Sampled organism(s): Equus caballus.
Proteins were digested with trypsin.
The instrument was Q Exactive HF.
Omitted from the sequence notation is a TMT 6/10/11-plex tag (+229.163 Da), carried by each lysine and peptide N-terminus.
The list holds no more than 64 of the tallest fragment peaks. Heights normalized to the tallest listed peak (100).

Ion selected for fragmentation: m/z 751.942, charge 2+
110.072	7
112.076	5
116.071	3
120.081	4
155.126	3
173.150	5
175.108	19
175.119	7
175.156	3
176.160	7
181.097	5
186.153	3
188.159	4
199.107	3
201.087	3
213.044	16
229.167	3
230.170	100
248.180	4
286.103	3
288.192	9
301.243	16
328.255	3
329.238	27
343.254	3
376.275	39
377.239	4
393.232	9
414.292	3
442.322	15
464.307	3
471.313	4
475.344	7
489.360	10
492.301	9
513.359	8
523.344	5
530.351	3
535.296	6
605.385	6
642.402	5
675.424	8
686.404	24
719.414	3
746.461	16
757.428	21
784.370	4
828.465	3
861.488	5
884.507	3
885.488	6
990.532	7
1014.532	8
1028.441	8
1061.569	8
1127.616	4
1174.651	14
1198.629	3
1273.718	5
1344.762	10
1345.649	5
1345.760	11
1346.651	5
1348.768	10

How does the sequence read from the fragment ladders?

In neutral form, the 2+ precursor at m/z 751.942 has a mass of 1501.869 Da.

We read the y series from the C-terminus, starting from water plus a proton (19.018):
y1 376.275: +357.257 = K(+229.16)
y2 489.360: +113.085 = L/I
y(n) 675.424: +186.064 = perhaps W, or A + D, or E + G (order unknown)
y(n) 746.461: +71.037 = A
y(n) 861.488: +115.027 = D
y(n) 990.532: +129.044 = E
y(n) 1061.569: +71.037 = A
y(n) 1174.651: +113.082 = L/I
From the final y ion to the full peptide (MH+): 328.23 = V with the terminal +229.16

The b series goes from the N-terminus, and its starting value is a proton (1.007):
b1 329.238: +328.231 = V with the terminal +229.16
b2 442.322: +113.084 = L/I
b3 513.359: +71.037 = A
b4 642.402: +129.043 = E
b5 757.428: +115.026 = D
b6 828.465: +71.037 = A
b7 885.488: +57.023 = G
b8 1014.532: +129.044 = E
b9 1127.616: +113.084 = L/I
From the last b ion to the whole peptide (MH+ - H2O): 357.25 = K(+229.16)

Matched to VLAEDAGEIK, 1501.876 Da calc. The mass differences alone cannot distinguish L from I.

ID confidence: 99%
Fragment matches: cleaved tag 230.170, y1+ 376.275, b1+ 329.238, b5+ 757.428, a1+ 301.243, y5+ 746.461, b2+ 442.322, y9+ 1174.651, y2+ 489.360, b3+ 513.359, y8+ 1061.569, y4+ 675.424, b8+ 1014.532, y7+ 990.532, b7+ 885.488, b4+ 642.402, y6+ 861.488, b9+ 1127.616, b6+ 828.465